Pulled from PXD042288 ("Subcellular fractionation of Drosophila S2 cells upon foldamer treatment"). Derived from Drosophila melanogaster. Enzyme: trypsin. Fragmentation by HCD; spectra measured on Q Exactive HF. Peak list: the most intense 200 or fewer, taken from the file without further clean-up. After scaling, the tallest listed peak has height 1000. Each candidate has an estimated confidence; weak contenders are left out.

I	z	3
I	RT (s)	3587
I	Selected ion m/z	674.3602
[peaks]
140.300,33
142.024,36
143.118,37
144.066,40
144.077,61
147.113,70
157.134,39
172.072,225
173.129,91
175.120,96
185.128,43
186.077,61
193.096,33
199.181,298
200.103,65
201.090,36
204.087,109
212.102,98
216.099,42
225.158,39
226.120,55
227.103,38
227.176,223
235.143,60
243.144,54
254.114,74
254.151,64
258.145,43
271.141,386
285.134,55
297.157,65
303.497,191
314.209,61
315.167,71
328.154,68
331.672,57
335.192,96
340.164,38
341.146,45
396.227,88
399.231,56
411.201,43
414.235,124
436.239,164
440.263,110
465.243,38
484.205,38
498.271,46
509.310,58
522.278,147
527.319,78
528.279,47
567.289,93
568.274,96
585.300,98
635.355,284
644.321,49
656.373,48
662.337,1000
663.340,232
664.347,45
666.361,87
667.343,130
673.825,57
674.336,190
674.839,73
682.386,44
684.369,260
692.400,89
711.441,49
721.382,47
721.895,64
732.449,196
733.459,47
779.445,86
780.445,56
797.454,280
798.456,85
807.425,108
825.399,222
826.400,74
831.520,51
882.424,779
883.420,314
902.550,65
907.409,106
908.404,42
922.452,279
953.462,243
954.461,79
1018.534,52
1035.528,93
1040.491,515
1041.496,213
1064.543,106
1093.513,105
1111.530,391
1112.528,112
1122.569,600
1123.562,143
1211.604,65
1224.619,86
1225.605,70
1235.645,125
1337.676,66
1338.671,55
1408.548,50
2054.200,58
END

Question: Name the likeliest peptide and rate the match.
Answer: NGVSAVGVILASAGYPETSTK
Conf.: confident

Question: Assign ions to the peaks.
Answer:
a2: 144.077
y1: 147.113
internal-LA-CO: 157.134
b2: 172.072
internal-LA: 185.128
internal-IL-CO: 199.181
internal-SAG: 216.099
internal-PE: 227.103
internal-IL: 227.176
a3: 243.144
b3-NH3: 254.114
internal-VSA: 258.145
b3: 271.141
internal-GVSA: 315.167
internal-PET: 328.154
y6++: 331.672
y3: 335.192
b4-H2O: 340.164
b4-NH3: 341.146
b5-H2O: 411.201
y4: 436.239
b6: 528.279
b7-H2O: 567.289
b7-NH3: 568.274
b7: 585.300
y6-H2O: 644.321
a8: 656.373
y6: 662.337
y6 M+1: 663.340
y6 M+2: 664.347
b8-H2O: 666.361
b8-NH3: 667.343
b8: 684.369
b9-H2O: 779.445
b9-H2O M+1: 780.445
b9: 797.454
b9 M+1: 798.456
y7: 825.399
y7 M+1: 826.400
y8: 882.424
y8 M+1: 883.420
y9: 953.462
y9 M+1: 954.461
y10: 1040.491
y10 M+1: 1041.496
y11-H2O: 1093.513
y11: 1111.530
y11 M+1: 1112.528
y12: 1224.619

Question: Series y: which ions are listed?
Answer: y1, y3, y4, y6, y7, y8, y9, y10, y11 and y12.